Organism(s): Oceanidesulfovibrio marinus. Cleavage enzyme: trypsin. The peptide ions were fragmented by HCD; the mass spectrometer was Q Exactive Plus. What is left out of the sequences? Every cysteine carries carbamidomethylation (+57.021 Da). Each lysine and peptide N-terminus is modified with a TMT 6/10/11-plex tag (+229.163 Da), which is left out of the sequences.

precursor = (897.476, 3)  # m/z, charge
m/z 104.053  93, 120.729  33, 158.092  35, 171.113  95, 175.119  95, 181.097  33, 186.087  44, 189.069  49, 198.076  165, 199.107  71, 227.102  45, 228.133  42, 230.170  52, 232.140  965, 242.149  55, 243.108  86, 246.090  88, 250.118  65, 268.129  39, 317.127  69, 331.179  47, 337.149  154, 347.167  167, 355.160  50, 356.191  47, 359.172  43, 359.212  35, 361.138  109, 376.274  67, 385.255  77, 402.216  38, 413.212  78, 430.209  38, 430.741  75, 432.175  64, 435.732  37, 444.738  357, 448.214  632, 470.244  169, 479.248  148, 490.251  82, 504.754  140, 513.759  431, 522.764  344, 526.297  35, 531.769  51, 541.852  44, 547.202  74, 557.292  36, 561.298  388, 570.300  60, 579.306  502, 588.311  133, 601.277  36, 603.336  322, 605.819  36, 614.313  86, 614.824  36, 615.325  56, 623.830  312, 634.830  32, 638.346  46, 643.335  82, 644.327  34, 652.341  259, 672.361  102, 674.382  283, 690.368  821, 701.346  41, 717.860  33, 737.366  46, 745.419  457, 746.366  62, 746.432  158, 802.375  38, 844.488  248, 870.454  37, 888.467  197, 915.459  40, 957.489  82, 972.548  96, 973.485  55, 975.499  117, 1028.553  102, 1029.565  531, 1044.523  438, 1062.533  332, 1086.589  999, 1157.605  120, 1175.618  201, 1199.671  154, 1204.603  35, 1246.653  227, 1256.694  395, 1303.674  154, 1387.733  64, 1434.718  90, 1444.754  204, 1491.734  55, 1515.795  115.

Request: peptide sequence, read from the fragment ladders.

The uncharged mass of the precursor at m/z 897.476 (3+) is 2689.406 Da.

y series, read from the C-terminus, starting from water plus a proton (19.018):
y1 175.119: +156.101 = R
y2 232.140: +57.021 = G
y3 347.167: +115.027 = D
y4 448.214: +101.047 = T
y5 561.298: +113.084 = L/I
y6 674.382: +113.084 = L/I
y7 745.419: +71.037 = A
y8 844.488: +99.069 = V
y9 972.548: +128.060 = Q
y10 1029.565: +57.017 = G
y11 1086.589: +57.024 = G
y12 1199.671: +113.082 = L/I
y13 1256.694: +57.023 = G
y14 1387.733: +131.039 = M
y15 1444.754: +57.021 = G
y16 1515.795: +71.041 = A
From the final y ion to the full peptide (MH+): 1174.62 = residues not identified by this step

Take a proton (1.007) as the start and read the b series from the N-terminus:
b1 359.212: +358.205 = E with the terminal +229.16
b2 490.251: +131.039 = M
b3 603.336: +113.085 = L/I
b4 690.368: +87.032 = S
b6 888.467: +198.099 = a gap that fits P + T (order open)
b7 975.499: +87.032 = S
b8 1062.533: +87.034 = S
b9 1175.618: +113.085 = L/I
b10 1246.653: +71.035 = A
b11 1303.674: +57.021 = G
b12 1434.718: +131.044 = M
b13 1491.734: +57.016 = G

Putting the steps together: EMLS{198.099}SSLAGMGLGGQVALLTDGR. This is not a full sequence. L is written for L/I.

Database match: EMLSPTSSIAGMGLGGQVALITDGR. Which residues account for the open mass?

- PT: calculated 198.100, observed 198.099
Peptide mass: 2689.398 Da (calculated).

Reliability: near certain
Identified fragments: {"104.05": "Imm-M", "158.09": "y1-NH3", "171.11": "GL internal", "175.12": "y1", "181.10": "PT-H2O internal", "186.09": "GQ internal", "189.07": "GM internal", "199.11": "PT internal", "228.13": "QV internal", "230.17": "tag ion", "232.14": "y2", "242.15": "IAG internal", "243.11": "GGQ internal", "246.09": "GMG internal", "317.13": "AGMG internal", "347.17": "y3", "356.19": "LGGQ internal", "359.17": "GMGL internal", "359.21": "b1", "448.21": "y4", "490.25": "b2", "557.29": "PTSSIA internal", "561.30": "y5", "603.34": "b3", "672.36": "b4-H2O", "674.38": "y6", "690.37": "b4", "745.42": "y7", "844.49": "y8", "870.45": "b6-H2O", "888.47": "b6", "957.49": "b7-H2O", "972.55": "y9", "975.50": "b7", "1029.57": "y10", "1062.53": "b8", "1086.59": "y11", "1157.61": "b9-H2O", "1175.62": "b9", "1199.67": "y12", "1246.65": "b10", "1256.69": "y13", "1303.67": "b11", "1387.73": "y14", "1434.72": "b12", "1444.75": "y15", "1491.73": "b13", "1515.80": "y16"}